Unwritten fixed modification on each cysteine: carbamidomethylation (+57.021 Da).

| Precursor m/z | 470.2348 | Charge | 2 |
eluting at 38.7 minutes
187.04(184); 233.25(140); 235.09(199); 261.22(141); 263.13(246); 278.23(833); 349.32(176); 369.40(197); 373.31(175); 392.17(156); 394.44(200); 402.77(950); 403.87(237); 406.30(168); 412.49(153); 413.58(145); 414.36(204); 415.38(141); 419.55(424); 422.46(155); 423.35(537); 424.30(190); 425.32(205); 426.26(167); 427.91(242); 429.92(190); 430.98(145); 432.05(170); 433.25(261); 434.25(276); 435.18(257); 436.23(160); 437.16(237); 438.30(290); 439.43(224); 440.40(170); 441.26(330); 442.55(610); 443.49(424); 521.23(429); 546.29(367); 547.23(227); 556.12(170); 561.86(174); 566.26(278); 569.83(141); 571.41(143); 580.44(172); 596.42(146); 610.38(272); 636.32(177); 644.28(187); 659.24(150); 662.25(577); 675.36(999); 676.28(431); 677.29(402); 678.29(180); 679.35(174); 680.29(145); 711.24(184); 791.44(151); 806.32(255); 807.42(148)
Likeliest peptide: FDGVQDPR[Label:13C(6)]
Estimated confidence: fairly confident, 90%
Competing matches: none in contention
Intensity explained: 15%
Measured neutral mass: 938.455 Da
Assignments: 235.09 = a2, 261.22 = y4++ or y2-NH3, 263.13 = b2, 278.23 = y2, 521.23 = y4, 644.28 = b6-H2O, 662.25 = b6

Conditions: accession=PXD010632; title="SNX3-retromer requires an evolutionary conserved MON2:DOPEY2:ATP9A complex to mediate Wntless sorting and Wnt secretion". The sample was prepared from Homo sapiens. Recorded for this sample: strain: RPE-1; material: cell lysate; extract: GFP nanotrap immunoprecipitation; silac channels: GFP (light), GFP-SNX3 (medium), GFP-SNX12 (heavy). Digestion of the proteins employed trypsin. The mass spectrometer used was LTQ Orbitrap Velos, with CID as the fragmentation method. The fragment scans are low resolution (about ±0.5 m/z).